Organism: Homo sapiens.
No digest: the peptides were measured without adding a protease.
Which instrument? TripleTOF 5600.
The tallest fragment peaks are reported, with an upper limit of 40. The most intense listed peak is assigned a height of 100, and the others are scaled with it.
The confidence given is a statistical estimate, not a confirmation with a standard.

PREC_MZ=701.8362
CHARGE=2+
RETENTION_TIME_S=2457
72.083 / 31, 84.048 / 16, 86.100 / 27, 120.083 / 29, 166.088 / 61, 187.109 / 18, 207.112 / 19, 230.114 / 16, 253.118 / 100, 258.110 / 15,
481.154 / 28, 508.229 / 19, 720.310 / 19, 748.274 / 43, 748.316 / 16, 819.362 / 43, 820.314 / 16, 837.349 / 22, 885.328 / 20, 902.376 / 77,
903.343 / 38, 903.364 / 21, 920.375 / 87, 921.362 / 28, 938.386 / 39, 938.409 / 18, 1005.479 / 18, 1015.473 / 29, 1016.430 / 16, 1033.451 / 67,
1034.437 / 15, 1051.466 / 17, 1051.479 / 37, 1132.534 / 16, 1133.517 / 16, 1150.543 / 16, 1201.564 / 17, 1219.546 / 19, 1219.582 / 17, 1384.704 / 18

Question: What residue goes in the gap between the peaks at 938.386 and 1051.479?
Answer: Delta = 113.093; match: leucine or isoleucine (L/I) (residue mass 113.084).

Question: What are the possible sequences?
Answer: QEQENHATLVSF (confident)

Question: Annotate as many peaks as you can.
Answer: 253.12 y2, 920.38 b8-H2O, 1033.45 b9-H2O, 166.09 y1, 938.39 b8, 1051.48 b9, 72.08 V immonium, 120.08 F immonium, 921.36 b8-NH3, 837.35 b7, 187.11 internal VS, 1219.58 b11-H2O, 820.31 b7-NH3, 230.11 a2, 1133.52 b10-NH3, 1150.54 b10, 1132.53 b10-H2O, 258.11 b2, 1034.44 b9-NH3

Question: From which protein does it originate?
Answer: Protein SHQ1 homolog (SHQ1, Q6PI26), residues 234 to 245.

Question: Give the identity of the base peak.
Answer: m/z 253.118 = y2; the last 2 residues (SF), charge 1+.